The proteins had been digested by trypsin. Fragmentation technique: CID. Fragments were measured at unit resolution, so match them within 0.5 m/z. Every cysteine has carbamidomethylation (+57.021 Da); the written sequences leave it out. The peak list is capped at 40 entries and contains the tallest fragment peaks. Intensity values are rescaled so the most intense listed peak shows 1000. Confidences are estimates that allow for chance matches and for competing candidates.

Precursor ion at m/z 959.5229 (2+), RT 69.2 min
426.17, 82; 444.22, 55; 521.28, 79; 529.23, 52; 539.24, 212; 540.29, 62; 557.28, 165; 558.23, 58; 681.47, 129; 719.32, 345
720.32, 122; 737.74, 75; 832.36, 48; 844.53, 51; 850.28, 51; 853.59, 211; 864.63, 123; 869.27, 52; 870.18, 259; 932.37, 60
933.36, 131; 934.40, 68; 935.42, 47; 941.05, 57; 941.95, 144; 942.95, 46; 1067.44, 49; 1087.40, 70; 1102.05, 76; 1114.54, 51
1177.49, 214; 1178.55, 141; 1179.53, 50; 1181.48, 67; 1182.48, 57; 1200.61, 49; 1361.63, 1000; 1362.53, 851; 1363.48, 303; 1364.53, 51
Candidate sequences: {"VLSGSLPSPFTISQTDLR": "fairly high"}
Chemical formula: C85H140N22O28
Calculated monoisotopic mass: 1917.0207 Da
Share of listed intensity explained: 71%
Backbone bonds with an ion: 7 of 17
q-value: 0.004
Measured neutral mass: 1917.031 Da
Residues whose order the peaks leave open: V1-L2, S3-S5, P7-S8, P9-F10, S13-R18
Annotated peaks: 719.32: y6 | 832.36: y7 +I | 933.36: y8 +T | 1177.49: y10 +PF | 1361.63: y12 +PS | 681.47: y12++ | 737.74: y13++ +L | 853.59: y16++ +SGS | 444.22: b5 | 557.28: b6 +L | 426.17: b5-H2O | 539.24: b6-H2O | 1181.48: b12-H2O | 529.23: a6 | 540.29: b6-H2O 13C | 558.23: b6 13C | 720.32: y6 13C | 934.40: y8 13C | 1178.55: y10 13C | 1182.48: b12-H2O 13C | 1362.53: y12 13C